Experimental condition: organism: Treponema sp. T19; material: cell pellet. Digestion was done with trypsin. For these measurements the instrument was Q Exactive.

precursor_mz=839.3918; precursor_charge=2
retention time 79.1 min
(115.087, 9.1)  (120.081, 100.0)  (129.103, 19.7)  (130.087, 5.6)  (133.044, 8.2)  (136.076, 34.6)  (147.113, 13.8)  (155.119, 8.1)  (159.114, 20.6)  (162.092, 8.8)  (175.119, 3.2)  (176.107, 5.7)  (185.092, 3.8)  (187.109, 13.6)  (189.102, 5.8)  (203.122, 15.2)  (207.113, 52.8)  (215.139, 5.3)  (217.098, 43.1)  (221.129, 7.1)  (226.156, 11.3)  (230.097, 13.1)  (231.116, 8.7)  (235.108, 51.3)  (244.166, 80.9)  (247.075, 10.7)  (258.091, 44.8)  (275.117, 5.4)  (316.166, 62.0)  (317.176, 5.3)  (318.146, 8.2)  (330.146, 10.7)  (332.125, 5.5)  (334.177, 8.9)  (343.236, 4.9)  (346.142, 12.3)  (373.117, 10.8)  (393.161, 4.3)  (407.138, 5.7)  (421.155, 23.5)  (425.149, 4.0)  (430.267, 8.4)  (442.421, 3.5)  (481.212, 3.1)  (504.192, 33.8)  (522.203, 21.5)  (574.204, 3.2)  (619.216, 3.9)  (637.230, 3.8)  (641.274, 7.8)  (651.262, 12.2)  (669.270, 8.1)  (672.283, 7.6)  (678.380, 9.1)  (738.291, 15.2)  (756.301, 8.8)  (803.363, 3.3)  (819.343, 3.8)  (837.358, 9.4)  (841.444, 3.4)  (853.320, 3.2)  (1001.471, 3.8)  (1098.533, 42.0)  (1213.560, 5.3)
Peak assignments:
- immonium F, 120.081
- y1-H2O, 129.103
- y1-NH3, 130.087
- immonium C(cam), 133.044
- immonium Y, 136.076
- y1, 147.113
- internal SV-CO, 159.114
- internal SV, 187.109
- internal VM-CO, 203.122
- a2, 207.113
- b2-H2O, 217.098
- y2-H2O, 226.156
- internal PC[+57.0215]-CO, 230.097
- internal VM, 231.116
- b2, 235.108
- y2, 244.166
- internal MD, 247.075
- internal PC[+57.0215], 258.091
- b3-H2O, 316.166
- b3, 334.177
- y3, 343.236
- internal VMD, 346.142
- internal DPC[+57.0215], 373.117
- internal C[+57.0215]YT-H2O, 407.138
- internal PC[+57.0215]Y, 421.155
- internal C[+57.0215]YT, 425.149
- y4, 430.267
- internal PC[+57.0215]YT, 522.203
- internal PC[+57.0215]YTF, 669.270
- y6, 678.380
- internal PC[+57.0215]YTFS, 756.301
- y7, 841.444
- y8, 1001.471
- y9, 1098.533
- y10, 1213.560
Top hit: FSVMDPC[+57.0215]YTFSVPK
Confidence: 99%
Alternative assignments: none close
Precursor mass error: +6.7 ppm
Matched intensity: 79%
Backbone bonds with an ion: 11 of 13
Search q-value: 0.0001
From protein: Alcohol dehydrogenase iron-type/glycerol dehydrogenase GldA domain-containing protein (HMPREF9195_02382, A0AA87TDX6)
Protein positions: 172-185
Observed mass: 1676.769 Da
Stretches of unproven order: F1-S2, T9-F10